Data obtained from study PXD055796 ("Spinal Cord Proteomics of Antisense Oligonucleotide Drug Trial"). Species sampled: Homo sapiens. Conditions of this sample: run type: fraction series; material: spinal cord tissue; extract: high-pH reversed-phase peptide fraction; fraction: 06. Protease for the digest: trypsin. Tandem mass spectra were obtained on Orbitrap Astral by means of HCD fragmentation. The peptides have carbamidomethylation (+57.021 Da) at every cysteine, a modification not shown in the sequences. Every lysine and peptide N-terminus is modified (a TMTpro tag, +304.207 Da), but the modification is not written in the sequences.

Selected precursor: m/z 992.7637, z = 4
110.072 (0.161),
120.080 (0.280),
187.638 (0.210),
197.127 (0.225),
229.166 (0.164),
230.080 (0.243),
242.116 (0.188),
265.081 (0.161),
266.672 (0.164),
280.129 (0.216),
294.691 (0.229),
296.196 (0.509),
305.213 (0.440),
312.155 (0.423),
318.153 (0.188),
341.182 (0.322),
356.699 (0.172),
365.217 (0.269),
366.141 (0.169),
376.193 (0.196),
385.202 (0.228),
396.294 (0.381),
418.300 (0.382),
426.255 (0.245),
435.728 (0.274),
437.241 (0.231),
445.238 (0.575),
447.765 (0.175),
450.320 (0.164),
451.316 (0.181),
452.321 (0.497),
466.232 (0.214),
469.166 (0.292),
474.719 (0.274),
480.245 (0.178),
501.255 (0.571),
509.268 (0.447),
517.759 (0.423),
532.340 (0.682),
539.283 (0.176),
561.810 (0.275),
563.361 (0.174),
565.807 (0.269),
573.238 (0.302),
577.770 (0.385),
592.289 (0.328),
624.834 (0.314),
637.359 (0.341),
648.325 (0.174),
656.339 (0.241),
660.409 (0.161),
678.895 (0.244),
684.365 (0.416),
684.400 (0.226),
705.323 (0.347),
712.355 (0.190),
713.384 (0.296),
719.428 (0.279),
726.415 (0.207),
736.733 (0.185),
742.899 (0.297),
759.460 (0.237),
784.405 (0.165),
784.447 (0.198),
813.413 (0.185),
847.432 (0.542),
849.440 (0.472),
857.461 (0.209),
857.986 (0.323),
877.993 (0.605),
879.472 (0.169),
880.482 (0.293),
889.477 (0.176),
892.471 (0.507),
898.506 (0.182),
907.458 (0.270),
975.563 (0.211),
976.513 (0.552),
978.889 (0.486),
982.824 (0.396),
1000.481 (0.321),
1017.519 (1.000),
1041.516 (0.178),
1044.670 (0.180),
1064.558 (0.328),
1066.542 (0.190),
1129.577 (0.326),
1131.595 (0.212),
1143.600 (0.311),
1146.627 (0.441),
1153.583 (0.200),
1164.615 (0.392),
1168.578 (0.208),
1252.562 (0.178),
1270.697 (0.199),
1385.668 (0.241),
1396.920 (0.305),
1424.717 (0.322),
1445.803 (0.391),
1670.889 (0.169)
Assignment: LNQNDQLLSVPDVINCLTTTYDGLEQMHK
Conf.: 90%
Mods: only the fixed ones; Chemical formula: C159[13C]14H281N41[15N]4O56S2; Calculated monoisotopic mass: 3967.0316 Da; Precursor mass error: -1.5 ppm; Bonds covered: 12 of 28; Measured neutral mass: 3967.026 Da; Residues the ladder does not order: N4-D5, L7-T19, Y21-D22, G23-L24, E25-Q26
Assigned peaks:
* 110.072 = imm H
* 294.691 = y(2)²⁺
* 305.213 = cleaved tag
* 418.300 = b(1)
* 451.316 = y(1)
* 480.245 = y(5)-NH3²⁺
* 509.268 = y(10)³⁺
* 532.340 = b(2)
* 660.409 = b(3)
* 719.428 = y(3)
* 889.477 = b(5)
* 976.513 = y(5)
* 1017.519 = b(6)
* 1146.627 = y(7)
* 1424.717 = y(9)